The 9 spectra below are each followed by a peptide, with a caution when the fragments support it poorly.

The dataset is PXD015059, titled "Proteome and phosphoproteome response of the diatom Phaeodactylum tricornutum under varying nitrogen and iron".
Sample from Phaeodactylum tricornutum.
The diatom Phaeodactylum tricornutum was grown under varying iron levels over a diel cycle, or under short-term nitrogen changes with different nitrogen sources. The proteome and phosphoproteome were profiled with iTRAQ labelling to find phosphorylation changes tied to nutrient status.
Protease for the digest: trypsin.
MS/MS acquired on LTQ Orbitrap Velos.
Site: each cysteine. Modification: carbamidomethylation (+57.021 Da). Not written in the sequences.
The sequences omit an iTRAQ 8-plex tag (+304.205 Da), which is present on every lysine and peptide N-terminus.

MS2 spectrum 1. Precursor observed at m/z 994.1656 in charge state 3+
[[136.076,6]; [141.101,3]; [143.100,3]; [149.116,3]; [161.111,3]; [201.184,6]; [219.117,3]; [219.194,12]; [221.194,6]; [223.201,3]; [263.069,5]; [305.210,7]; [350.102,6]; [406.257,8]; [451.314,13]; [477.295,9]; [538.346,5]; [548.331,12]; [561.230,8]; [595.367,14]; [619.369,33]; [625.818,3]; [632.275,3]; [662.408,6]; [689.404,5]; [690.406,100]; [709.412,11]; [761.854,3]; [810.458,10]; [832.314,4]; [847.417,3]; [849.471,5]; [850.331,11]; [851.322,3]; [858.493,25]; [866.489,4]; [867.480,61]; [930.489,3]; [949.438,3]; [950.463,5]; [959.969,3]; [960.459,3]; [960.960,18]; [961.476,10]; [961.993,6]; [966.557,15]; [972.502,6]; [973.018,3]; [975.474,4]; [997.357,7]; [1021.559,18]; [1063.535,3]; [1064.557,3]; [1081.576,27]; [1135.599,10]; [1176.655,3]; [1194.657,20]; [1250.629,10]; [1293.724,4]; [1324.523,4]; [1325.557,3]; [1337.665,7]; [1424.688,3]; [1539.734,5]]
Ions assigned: 451.314 [y1+ +K] | 538.346 [y2+ +S] | 595.367 [y3+ +G] | 709.412 [y4+ +N] | 810.458 [y5+ +T] | 867.480 [y6+ +G] | 966.557 [y7+ +V] | 1081.576 [y8+ +D] | 1194.657 [y9+ +L] | 1293.724 [y10+ +V] | 406.257 [b1+ +T] | 477.295 [b2+ +A] | 548.331 [b3+ +A] | 619.369 [b4+ +A] | 690.406 [b5+ +A] | 858.493 [b7+ +PA] | 1021.559 [b8+ +Y] | 1135.599 [b9+ +N] | 1250.629 [b10+ +D] | 1337.665 [b11+ +S] | 1424.688 [b12+ +S] | 849.471 [y6-H2O+] | 1064.557 [y8-NH3+] | 1176.655 [y9-H2O+] | 662.408 [a5+] | 263.069 [internal-DM[+15.9949]] | 350.102 [internal-SDM[+15.9949]] | 561.230 [internal-PAYND] | 136.076 [Y immonium] | 305.210 [cleaved tag]
Candidate: TAAAAPAYNDSSDM[+15.9949]VLDVGTNGSK as its M+1 isotope 99%
Chemical formula: C111[13C]14H203N33[15N]2O46S
Cleavages seen: 21 of 23
Protein's organism: Phaeodactylum tricornutum
Residues the ladder does not order: P6-A7, D13-M14

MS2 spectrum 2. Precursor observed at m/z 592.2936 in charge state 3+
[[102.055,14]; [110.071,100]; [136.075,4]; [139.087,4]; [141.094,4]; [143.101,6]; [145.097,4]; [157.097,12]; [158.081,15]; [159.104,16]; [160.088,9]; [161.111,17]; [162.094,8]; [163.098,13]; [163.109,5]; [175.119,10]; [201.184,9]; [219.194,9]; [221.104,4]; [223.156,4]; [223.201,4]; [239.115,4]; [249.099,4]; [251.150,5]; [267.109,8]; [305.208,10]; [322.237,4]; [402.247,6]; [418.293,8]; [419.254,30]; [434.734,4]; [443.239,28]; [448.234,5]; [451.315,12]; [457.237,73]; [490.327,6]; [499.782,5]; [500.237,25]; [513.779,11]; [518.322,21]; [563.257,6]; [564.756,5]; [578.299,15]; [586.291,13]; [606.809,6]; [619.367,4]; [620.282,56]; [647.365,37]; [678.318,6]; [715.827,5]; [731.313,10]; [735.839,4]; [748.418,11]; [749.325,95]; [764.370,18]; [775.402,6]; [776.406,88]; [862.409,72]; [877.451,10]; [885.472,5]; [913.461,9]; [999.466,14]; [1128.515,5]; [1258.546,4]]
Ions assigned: -
Candidate: no reliable match

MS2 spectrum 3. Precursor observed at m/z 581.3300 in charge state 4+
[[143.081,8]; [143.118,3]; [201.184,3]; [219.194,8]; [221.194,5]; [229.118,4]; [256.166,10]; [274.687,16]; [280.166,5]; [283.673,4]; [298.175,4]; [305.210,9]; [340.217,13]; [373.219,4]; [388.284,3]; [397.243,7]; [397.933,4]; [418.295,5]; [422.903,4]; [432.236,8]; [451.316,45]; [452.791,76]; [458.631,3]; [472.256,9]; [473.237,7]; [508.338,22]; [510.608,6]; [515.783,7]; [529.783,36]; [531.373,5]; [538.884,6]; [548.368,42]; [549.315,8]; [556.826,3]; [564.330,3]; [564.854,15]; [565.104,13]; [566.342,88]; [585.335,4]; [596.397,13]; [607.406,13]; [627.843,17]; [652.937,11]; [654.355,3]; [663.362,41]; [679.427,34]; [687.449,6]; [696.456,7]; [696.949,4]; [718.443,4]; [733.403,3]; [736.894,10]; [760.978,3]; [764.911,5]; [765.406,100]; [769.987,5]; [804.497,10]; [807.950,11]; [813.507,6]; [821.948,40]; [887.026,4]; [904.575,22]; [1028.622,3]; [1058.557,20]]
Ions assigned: 451.316 [y1+ +K] | 566.342 [y2+ +D] | 283.673 [y2++] | 679.427 [y3+ +L] | 340.217 [y3++] | 564.330 [b3+ +SAT] | 473.237 [b6++ +PM[+15.9949]H] | 1058.557 [b7+ +I] | 529.783 [b7++] | 627.843 [b9++ +PV] | 663.362 [b10++ +A] | 736.894 [b11++ +F] | 765.406 [b12++ +G] | 821.948 [b13++ +L] | 549.315 [y2-NH3+] | 654.355 [b10-H2O++] | 229.118 [internal-LD] | 472.256 [internal-PVAFG] | 585.335 [internal-PVAFGL] | 305.210 [cleaved tag]
Candidate: SATPM[+15.9949]HIPVAFGLLDK as its M+1 isotope 90%
Chemical formula: C92[13C]14H173N25[15N]2O28S
Cleavages seen: 10 of 15
Protein's organism: Phaeodactylum tricornutum
Residues the ladder does not order: S1-T3, P4-H6, P8-V9

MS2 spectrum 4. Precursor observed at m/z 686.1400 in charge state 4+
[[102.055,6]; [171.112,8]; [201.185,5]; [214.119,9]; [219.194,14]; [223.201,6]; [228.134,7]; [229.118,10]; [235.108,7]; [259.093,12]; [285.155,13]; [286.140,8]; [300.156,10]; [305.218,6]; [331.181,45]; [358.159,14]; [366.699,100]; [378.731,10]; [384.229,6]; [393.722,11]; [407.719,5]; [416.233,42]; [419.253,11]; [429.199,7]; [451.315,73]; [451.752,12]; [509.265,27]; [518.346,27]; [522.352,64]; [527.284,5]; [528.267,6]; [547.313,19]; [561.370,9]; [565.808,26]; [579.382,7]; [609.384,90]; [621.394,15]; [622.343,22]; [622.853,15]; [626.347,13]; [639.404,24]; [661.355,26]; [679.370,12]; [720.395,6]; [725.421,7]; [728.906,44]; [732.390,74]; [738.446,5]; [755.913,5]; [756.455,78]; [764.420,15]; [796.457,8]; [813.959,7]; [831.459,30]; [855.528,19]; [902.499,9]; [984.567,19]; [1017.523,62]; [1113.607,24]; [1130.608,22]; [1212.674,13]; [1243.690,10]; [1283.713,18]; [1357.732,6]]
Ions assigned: 451.315 [y1+ +K] | 522.352 [y2+ +A] | 609.384 [y3+ +S] | 756.455 [y4+ +F] | 378.731 [y4++] | 855.528 [y5+ +V] | 984.567 [y6+ +E] | 1113.607 [y7+ +E] | 1212.674 [y8+ +V] | 1283.713 [y9+ +A] | 419.253 [b1+ +N] | 547.313 [b2+ +Q] | 661.355 [b3+ +N] | 732.390 [b4+ +A] | 831.459 [b5+ +V] | 902.499 [b6+ +A] | 1017.523 [b7+ +D] | 1130.608 [b8+ +L] | 1243.690 [b9+ +L] | 1357.732 [b10+ +N] | 738.446 [y4-H2O+] | 796.457 [y12-H2O++] | 171.112 [internal-AV] | 214.119 [internal-NV] | 228.134 [internal-LN] | 229.118 [internal-DL] | 235.108 [internal-FS] | 259.093 [internal-EE] | 285.155 [internal-NAV] | 286.140 [internal-VAD] | 300.156 [internal-ADL] | 358.159 [internal-VEE] | 429.199 [internal-AVEE] | 102.055 [E immonium]
Candidate: NQNAVADLLNVAVEEVFSAK as its M+2 isotope 99%
Chemical formula: C107[13C]14H199N31[15N]2O38
Cleavages seen: 19 of 19
Protein's organism: Phaeodactylum tricornutum
Residues the ladder does not order: none

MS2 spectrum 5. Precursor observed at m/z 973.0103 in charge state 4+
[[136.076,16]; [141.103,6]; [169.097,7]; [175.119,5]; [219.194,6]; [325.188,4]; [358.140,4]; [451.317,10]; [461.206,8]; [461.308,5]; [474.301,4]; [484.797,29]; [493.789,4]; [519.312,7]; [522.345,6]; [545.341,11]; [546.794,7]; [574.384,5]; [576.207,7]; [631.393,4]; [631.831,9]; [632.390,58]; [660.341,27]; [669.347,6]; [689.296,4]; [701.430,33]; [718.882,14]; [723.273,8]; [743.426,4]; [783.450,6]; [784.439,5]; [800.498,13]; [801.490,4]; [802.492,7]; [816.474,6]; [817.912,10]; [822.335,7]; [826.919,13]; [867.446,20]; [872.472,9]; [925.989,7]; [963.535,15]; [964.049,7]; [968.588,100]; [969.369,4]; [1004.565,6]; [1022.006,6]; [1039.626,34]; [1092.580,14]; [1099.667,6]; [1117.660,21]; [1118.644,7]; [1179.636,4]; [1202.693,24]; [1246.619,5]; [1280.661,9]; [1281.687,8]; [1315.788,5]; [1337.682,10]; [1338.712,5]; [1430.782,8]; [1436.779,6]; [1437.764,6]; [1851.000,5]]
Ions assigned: 175.119 [y1+ +R] | 474.301 [y4+ +SVL] | 545.341 [y5+ +A] | 701.430 [y7+ +GV] | 800.498 [y8+ +V] | 968.588 [y10+ +PA] | 484.797 [y10++] | 1039.626 [y11+ +A] | 1202.693 [y12+ +Y] | 1315.788 [y13+ +L] | 1430.782 [y14+ +D] | 519.312 [b2+ +DV] | 632.390 [b3+ +L] | 816.474 [b5+ +PS] | 963.535 [b6+ +F] | 1092.580 [b7+ +E] | 1179.636 [b8+ +S] | 1280.661 [b9+ +T] | 1337.682 [b10+ +G] | 1436.779 [b11+ +V] | 1851.000 [b15+] | 141.103 [internal-AP-CO] | 169.097 [internal-AP] | 325.188 [internal-PAVG] | 461.206 [internal-PSFE] | 136.076 [Y immonium]
Candidate: DVLPSFESTGVDTVVFAM[+15.9949]NQDLYAPAVGVASVLR as its M+1 isotope 90% or DVLPSFESTGVDTVVFAM[+15.9949]N[+0.9840]QDLYAPAVGVASVLR 10%
Chemical formula: C167[13C]7H275N42[15N]O55S
Cleavages seen: 20 of 33
Protein's organism: Phaeodactylum tricornutum
Residues the ladder does not order: D1-V2, P4-S5, D12-V15, F16-Q20, P25-A26, G28-V29, S31-L33

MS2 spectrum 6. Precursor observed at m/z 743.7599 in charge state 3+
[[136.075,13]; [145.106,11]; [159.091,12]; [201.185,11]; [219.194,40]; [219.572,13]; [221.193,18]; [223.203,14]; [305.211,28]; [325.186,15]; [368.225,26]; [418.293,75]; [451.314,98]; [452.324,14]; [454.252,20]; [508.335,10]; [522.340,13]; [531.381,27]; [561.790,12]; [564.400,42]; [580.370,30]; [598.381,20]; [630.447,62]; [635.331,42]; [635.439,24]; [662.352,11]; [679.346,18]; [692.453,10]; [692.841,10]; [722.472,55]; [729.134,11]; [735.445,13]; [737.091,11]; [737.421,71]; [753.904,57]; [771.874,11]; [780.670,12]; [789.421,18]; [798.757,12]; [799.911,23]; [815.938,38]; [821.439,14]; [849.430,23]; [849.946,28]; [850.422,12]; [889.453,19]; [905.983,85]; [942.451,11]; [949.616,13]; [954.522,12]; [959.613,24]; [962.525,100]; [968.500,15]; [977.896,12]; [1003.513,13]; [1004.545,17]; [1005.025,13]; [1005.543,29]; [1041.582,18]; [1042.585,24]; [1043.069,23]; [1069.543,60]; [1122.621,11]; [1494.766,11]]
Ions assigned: 451.314 [y1+ +K] | 598.381 [y2+ +F] | 735.445 [y3+ +H] | 368.225 [y3++] | 454.252 [y5++ +GD] | 561.790 [y7++ +SQ] | 635.331 [y8++ +F] | 692.841 [y9++ +D] | 799.911 [y11++ +IT] | 849.430 [y12++ +V] | 905.983 [y13++ +I] | 418.293 [b1+ +I] | 531.381 [b2+ +I] | 630.447 [b3+ +V] | 959.613 [b6+ +ITD] | 815.938 [b12++] | 580.370 [y2-H2O+] | 737.421 [p-H2O+++] | 305.211 [cleaved tag]
Candidate: IIVITDFSQGDHFK as its M+1 isotope 99%
Chemical formula: C89[13C]14H162N24[15N]2O28
Cleavages seen: 10 of 13
Protein's organism: Phaeodactylum tricornutum
Residues the ladder does not order: I4-T5, S8-Q9, G10-D11

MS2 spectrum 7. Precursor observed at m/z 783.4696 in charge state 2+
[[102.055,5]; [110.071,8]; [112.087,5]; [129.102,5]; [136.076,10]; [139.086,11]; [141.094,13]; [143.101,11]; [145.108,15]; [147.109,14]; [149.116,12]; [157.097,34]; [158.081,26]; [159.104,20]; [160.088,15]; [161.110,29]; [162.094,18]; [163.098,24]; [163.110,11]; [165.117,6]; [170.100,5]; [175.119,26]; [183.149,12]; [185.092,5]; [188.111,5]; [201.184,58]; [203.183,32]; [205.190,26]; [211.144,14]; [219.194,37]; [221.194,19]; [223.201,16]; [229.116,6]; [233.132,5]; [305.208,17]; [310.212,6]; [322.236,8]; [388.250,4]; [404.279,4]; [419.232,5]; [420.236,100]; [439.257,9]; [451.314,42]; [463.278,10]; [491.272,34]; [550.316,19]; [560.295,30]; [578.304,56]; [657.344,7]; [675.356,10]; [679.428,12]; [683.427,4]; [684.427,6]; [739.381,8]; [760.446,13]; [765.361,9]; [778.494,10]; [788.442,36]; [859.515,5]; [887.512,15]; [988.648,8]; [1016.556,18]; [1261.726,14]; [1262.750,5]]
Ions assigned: 451.314 [y1+ +K] | 679.428 [y3+ +EV] | 778.494 [y4+ +V] | 988.648 [y6+ +PI] | 420.236 [b1+ +N[+0.9840]] | 491.272 [b2+ +A] | 578.304 [b3+ +S] | 675.356 [b4+ +P] | 788.442 [b5+ +I] | 887.512 [b6+ +V] | 1016.556 [b7+ +E] | 560.295 [b3-H2O+] | 657.344 [b4-H2O+] | 463.278 [a2+] | 550.316 [a3+] | 760.446 [a5+] | 859.515 [a6+] | 310.212 [internal-PIV] | 102.055 [E immonium]
Candidate: N[+0.9840]ASPIVEVK 99%
Chemical formula: C56[13C]14H120N16[15N]2O21
Cleavages seen: 8 of 8
Protein's organism: Phaeodactylum tricornutum
Residues the ladder does not order: none

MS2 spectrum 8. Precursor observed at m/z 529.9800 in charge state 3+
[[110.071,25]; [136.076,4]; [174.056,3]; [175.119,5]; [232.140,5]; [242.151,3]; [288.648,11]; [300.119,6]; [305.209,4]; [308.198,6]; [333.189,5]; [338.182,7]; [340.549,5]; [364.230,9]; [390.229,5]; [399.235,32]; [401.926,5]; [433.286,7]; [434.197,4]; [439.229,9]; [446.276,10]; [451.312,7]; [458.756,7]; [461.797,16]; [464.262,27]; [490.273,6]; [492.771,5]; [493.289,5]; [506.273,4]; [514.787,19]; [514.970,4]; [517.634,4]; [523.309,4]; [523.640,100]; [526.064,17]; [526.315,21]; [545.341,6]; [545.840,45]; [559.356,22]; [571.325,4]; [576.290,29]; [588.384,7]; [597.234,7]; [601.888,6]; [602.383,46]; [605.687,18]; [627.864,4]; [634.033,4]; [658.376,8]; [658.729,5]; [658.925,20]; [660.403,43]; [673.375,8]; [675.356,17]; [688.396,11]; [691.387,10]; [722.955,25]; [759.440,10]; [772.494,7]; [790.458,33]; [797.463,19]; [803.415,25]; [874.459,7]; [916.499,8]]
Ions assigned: 175.119 [y1+ +R] | 232.140 [y2+ +G] | 333.189 [y3+ +T] | 446.276 [y4+ +L] | 559.356 [y5+ +I] | 660.403 [y6+ +T] | 797.463 [y7+ +H] | 399.235 [y7++] | 493.289 [b2+ +TS] | 691.387 [b4+ +PT] | 790.458 [b5+ +V] | 464.262 [b6++ +H] | 514.787 [b7++ +T] | 571.325 [b8++ +I] | 627.864 [b9++ +L] | 390.229 [y7-H2O++] | 673.375 [b4-H2O+] | 523.640 [p-H2O+++] | 338.182 [internal-TVH] | 439.229 [internal-TVHT] | 110.071 [H immonium]
Candidate: TSPTVHTILTGR as its M+1 isotope 99%
Chemical formula: C62[13C]7H119N20[15N]O21
Cleavages seen: 9 of 11
Protein's organism: Phaeodactylum tricornutum
Residues the ladder does not order: T1-S2, P3-T4

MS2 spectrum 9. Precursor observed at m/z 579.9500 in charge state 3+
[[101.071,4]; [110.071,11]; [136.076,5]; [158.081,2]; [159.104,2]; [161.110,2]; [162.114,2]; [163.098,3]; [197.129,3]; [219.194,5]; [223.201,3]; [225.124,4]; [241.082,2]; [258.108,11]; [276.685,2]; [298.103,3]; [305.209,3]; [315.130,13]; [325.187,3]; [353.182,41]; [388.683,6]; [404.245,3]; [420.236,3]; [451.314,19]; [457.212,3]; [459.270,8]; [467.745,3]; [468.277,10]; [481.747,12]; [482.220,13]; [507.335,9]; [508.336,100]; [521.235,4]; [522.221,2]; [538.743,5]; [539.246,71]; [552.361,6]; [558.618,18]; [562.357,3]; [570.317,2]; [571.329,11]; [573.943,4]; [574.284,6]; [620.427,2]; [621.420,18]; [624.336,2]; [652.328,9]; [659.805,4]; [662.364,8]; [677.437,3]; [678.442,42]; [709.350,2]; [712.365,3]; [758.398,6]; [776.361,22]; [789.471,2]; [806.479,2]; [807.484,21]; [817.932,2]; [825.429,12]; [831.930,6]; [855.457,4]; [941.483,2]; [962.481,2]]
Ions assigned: -
Candidate: unassigned